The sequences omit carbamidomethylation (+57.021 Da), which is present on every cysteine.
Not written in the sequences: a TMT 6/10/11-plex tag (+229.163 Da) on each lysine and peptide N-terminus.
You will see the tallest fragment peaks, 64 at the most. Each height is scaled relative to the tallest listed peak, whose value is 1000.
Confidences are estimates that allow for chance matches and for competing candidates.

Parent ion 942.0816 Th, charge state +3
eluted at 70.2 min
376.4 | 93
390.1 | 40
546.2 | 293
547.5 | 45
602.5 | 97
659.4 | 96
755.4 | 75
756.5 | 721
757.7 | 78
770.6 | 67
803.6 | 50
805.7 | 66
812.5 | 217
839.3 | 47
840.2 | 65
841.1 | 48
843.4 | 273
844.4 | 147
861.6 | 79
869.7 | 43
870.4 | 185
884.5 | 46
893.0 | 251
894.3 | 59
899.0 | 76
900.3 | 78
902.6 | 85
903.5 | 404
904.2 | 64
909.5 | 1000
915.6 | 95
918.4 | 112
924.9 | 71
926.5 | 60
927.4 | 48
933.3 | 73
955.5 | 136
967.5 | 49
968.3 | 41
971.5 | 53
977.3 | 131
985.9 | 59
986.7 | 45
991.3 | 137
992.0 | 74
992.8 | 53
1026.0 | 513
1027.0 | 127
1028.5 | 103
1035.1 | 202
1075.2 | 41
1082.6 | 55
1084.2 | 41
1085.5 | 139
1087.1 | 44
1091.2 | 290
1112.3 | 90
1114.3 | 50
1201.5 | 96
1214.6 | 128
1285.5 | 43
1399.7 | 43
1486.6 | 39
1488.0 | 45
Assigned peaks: 376.4 is y1 +K, 602.5 is y3 +PE, 659.4 is y4 +G, 756.5 is y5 +P, 843.4 is y6 +S, 971.5 is y7 +Q, 1028.5 is y8 +G, 1085.5 is y9 +G, 1214.6 is y10 +E, 1285.5 is y11 +A, 1399.7 is y12 +N, 1486.6 is y13 +S, 1091.2 is y19++, 390.1 is b1 +C, 840.2 is b5, 955.5 is b6 +D, 1201.5 is b8 +MD, 770.6 is b11++ +HSN, 805.7 is b12++ +A, 899.0 is b14++ +EG, 991.3 is b16++ +GQ, 1035.1 is b17++ +S, 1112.3 is b19++ +PG, 546.2 is b3-H3PO4, 918.4 is b15-H2O++, 985.9 is b17-H3PO4++, 1026.0 is b17-H2O++, 812.5 is y14++ or y21+++, 909.5 is precursor-H3PO4+++, 844.4 is y6 isotope
Candidates, best first:
  CSS(ph)PVDMDHSNAEGGQSPGPEK	0.85
  CS(ph)SPVDMDHSNAEGGQSPGPEK	0.15
The site of the modification is ambiguous.
Modified residues: phosphorylation on S3; Chemical formula: C106[13C]8H181N30[15N]2O45PS2; Error: -0.6 ppm; Share of listed intensity explained: 66%; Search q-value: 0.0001; Source protein: Serine/threonine-protein phosphatase 6 regulatory subunit 2 (Ppp6r2, Q8R3Q2); Location: 744-765; Protein's organism: Mus musculus; Precursor neutral mass: 2823.223 Da

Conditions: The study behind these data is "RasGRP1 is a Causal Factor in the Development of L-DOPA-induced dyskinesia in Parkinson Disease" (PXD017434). The biological source of the sample is Mus musculus. Recorded for this sample: material: striatum; treatment: L-DOPA; extract: phosphopeptide enrichment (Fe-NTA). Digestion of the proteins employed trypsin. Tandem mass spectra were obtained on Orbitrap Fusion by means of CID fragmentation. Fragment m/z values are accurate only to about 0.5.